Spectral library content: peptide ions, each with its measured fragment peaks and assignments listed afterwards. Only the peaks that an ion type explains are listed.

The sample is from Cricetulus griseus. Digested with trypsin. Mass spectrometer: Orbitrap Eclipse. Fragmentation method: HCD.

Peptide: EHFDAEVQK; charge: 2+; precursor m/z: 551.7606
(120.080 14.0) [imm F]
(129.102 95.9) [y(1)-H2O]
(130.086 20.3) [y(1)-NH3]
(147.112 60.4) [y(1)]
(187.070 9.0) [internal DA]
(228.134 12.4) [internal VQ]
(249.098 75.8) [b(2)-H2O]
(257.163 14.0) [y(2)-H2O]
(258.143 21.7) [y(2)-NH3]
(267.109 88.2) [b(2)]
(275.172 21.6) [y(2)]
(374.239 14.8) [y(3)]
(487.239 38.3) [y(8)++]
(511.193 17.8) [b(4)-H2O]
(542.752 70.6) [prec-H2O++]
(574.322 21.7) [y(5)]
(582.229 15.7) [b(5)-H2O]
(689.348 28.0) [y(6)]
(711.273 30.4) [b(6)-H2O]
(729.285 28.8) [b(6)]
(836.405 100.0) [y(7)]
How sure: 99%

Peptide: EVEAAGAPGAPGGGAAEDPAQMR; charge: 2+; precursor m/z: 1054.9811
(175.119 3.3) [y(1)]
(201.086 7.1) [internal EA]
(211.107 3.1) [b(2)-H2O]
(226.118 6.0) [internal GAP]
(229.118 4.3) [b(2)]
(272.125 2.9) [internal EAA]
(300.155 4.1) [internal VEA]
(329.143 6.6) [internal EAAG]
(340.147 5.2) [b(3)-H2O]
(358.160 5.2) [b(3)]
(411.188 9.3) [b(4)-H2O]
(429.198 7.7) [b(4)]
(482.223 4.6) [b(5)-H2O]
(500.236 5.5) [b(5)]
(539.243 9.4) [b(6)-H2O]
(557.255 15.5) [b(6)]
(600.296 5.5) [a(7)]
(602.306 66.2) [y(5)]
(610.280 5.9) [b(7)-H2O]
(628.292 23.9) [b(7)]
(628.783 17.5) [y(13)++]
(717.327 6.6) [y(6)]
(741.341 45.8) [y(16)++]
(776.859 7.0) [y(17)++]
(782.366 4.3) [b(9)]
(825.411 3.3) [a(10)]
(846.377 3.6) [y(7)]
(853.404 8.1) [b(10)]
(917.413 3.7) [y(8)]
(1045.476 3.7) [y(10)]
(1102.493 3.8) [y(11)]
(1159.520 3.6) [y(12)]
(1256.564 79.1) [y(13)]
(1327.601 5.0) [y(14)]
(1384.635 4.3) [y(15)]
(1481.674 100.0) [y(16)]
(1609.736 12.4) [y(18)]
(1680.782 4.0) [y(19)]
How sure: 99%

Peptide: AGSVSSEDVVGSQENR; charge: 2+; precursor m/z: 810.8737
(159.113 6.9) [internal SV-CO]
(175.119 5.3) [y(1)]
(187.106 5.0) [internal SV]
(198.087 11.1) [b(3)-H2O]
(216.097 19.3) [b(3)]
(287.171 10.9) [a(4)]
(289.162 7.7) [y(2)]
(297.155 21.2) [b(4)-H2O]
(315.165 4.9) [b(4)]
(384.184 5.5) [b(5)-H2O]
(402.194 4.2) [b(5)]
(546.258 10.0) [y(4)]
(633.293 16.9) [y(5)]
(690.314 100.0) [y(6)]
(715.291 5.6) [b(8)-H2O]
(789.381 80.8) [y(7)]
(801.862 10.1) [prec-H2O++]
(814.351 10.3) [b(9)-H2O]
(832.364 6.1) [b(9)]
(888.449 23.4) [y(8)]
(1003.474 42.3) [y(9)]
(1132.516 31.9) [y(10)]
(1219.540 48.6) [y(11)]
(1288.574 5.3) [y(12)-H2O]
(1289.572 6.6) [y(12)-H2O isotope]
(1306.582 85.5) [y(12)]
How sure: 99%